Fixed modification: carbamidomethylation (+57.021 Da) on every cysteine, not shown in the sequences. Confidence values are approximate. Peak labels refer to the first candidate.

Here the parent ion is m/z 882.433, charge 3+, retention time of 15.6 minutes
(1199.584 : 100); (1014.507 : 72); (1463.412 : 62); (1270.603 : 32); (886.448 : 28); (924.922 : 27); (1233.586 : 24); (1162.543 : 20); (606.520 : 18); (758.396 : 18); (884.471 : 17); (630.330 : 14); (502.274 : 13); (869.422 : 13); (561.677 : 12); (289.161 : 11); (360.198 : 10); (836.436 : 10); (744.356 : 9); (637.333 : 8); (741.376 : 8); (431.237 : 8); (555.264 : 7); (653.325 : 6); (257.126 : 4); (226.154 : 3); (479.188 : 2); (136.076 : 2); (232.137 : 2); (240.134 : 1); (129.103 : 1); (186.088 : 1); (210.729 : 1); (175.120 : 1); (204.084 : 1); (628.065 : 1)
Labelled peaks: y12 = 1199.584 | y10 = 1014.507 | y13 = 1270.603 | y9 = 886.448 | b13 = 1233.586 | b12 = 1162.543 | y8 = 758.396 | y7 = 630.330 | y6 = 502.274 | y9-NH3 = 869.422 | y3 = 289.161 | y4 = 360.198 | y8-NH3 = 741.376 | y5 = 431.237 | QQ internal = 257.126 | PK internal = 226.154 | Y immonium = 136.076 | y2 = 232.137 | GQ internal = 186.088 | y1 = 175.120
Call: GAYYAGPKPADAAAAAGQQQQQAAAGGR, near certain, 99%
Mods: none | Molecular formula: C112H173N37O38 | Monoisotopic mass: 2644.2742 Da | Explained intensity: 67% | Bond coverage: 14 of 27 | Protein: Small-subunit processome Utp21 domain-containing protein (CHLRE_10g466250v5, A0A2K3DCA0) | Residues: 508-535 | Observed mass: 2644.277 Da

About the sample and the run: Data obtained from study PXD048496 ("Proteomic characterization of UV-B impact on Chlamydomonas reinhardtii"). The sample originates from Chlamydomonas reinhardtii. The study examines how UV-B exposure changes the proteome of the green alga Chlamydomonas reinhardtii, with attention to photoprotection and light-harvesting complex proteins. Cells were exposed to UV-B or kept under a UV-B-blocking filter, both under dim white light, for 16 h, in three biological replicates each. Conditions of this sample: material: cells, membrane-enriched pellet; treatment: UV-B; time: 16 h; medium: High Salt Medium. Enzyme: trypsin. Instrument = Q Exactive HF.